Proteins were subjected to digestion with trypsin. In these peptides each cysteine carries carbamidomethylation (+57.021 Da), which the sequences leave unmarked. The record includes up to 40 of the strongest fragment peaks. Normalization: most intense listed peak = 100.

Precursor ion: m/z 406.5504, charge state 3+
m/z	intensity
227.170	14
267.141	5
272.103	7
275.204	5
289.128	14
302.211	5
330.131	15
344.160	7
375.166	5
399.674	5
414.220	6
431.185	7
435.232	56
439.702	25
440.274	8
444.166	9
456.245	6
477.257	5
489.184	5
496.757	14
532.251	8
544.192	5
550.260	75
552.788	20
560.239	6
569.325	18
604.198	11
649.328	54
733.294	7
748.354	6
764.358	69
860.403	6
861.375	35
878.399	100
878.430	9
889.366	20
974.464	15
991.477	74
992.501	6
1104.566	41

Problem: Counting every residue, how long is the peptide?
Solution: It contains 10 residues.

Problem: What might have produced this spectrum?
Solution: LIINDVDCKK (0.99)

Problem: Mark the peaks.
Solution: b2 227.170; y2 275.204; int(CK) 289.128; y7-NH3++ 431.185; y3 435.232; y7++ 439.702; int(NDVD) 444.166; int(IIND) 456.245; y4-H2O 532.251; y4 550.260; y9++ 552.788; b5 569.325; y5 649.328; y6 764.358; y7-NH3 861.375; y7 878.399; y8-NH3 974.464; y8 991.477; y9 1104.566

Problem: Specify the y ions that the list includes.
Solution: y2, y3, y4, y5, y6, y7, y8 and y9.